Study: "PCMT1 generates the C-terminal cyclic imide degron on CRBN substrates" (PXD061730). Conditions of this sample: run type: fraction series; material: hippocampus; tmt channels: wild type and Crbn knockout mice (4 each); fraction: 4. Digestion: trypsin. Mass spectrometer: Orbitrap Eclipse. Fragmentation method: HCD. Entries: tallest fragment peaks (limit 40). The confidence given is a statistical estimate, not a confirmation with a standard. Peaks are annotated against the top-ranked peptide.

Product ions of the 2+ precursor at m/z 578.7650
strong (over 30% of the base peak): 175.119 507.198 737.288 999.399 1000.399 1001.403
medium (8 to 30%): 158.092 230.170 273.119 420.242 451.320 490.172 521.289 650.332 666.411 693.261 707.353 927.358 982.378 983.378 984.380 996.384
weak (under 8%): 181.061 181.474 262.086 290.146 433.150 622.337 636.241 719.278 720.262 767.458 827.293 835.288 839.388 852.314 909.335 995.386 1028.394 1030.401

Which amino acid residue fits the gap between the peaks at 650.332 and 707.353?
The residue matching the gap of 57.021 is glycine (G), residue mass 57.021.

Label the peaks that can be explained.
y1 at 175.119; y2 at 290.146; y4 at 507.198; y5 at 636.241; y6 at 737.288; b1 at 420.242; b2 at 521.289; b3 at 650.332; b4 at 707.353; y1-NH3 at 158.092; y2-NH3 at 273.119; y3-NH3 at 433.150; y4-NH3 at 490.172; y6-H2O at 719.278; y6-NH3 at 720.262; a3 at 622.337

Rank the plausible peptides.
[TMTpro]-DTEGC[Carbamidomethyl]DR - 99%

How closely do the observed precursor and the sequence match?
Theory gives m/z 578.7648; the error is then +0.3 ppm.

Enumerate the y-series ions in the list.
y1, y2, y4, y5 and y6.